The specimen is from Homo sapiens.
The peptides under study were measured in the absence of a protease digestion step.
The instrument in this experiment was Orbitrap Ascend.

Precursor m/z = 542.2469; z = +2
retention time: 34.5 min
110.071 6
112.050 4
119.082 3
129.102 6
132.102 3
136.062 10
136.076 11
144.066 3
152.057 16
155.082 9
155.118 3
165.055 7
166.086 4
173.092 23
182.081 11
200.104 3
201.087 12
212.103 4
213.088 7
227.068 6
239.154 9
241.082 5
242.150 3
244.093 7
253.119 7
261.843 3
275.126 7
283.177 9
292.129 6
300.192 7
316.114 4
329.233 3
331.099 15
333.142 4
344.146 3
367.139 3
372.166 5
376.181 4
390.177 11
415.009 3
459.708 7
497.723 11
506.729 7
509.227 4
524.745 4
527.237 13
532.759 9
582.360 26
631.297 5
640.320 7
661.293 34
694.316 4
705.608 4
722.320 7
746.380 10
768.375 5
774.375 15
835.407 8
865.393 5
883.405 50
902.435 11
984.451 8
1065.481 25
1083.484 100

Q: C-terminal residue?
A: Phenylalanine, symbol F.

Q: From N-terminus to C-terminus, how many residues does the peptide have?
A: The peptide has 9 residues.

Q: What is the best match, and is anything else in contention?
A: AEDQLHHSF
Chance of being right: 99%
Alternative assignments: none found

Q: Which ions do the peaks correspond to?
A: 166.086 = y1, 253.119 = y2, 390.177 = y3, 527.237 = y4, 640.320 = y5, 768.375 = y6, 883.405 = y7, 506.729 = y8++, 201.087 = b2, 316.114 = b3, 694.316 = b6, 459.708 = b8++, 372.166 = y3-H2O, 509.227 = y4-H2O, 376.181 = y6-NH3++, 865.393 = y7-H2O, 497.723 = y8-H2O++, 173.092 = a2, 1083.484 = p, 110.071 = immonium H

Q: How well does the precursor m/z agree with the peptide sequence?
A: Calculated m/z: 542.2463; error: +1.0 ppm.

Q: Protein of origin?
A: Glucoside xylosyltransferase 1 (GXYLT1, Q4G148), residues 151 to 159.

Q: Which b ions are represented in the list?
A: b2, b3, b6 and b8.

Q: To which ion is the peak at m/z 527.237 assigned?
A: What appears at m/z 527.237 is y4, namely the last 4 residues (HHSF), charge 1+.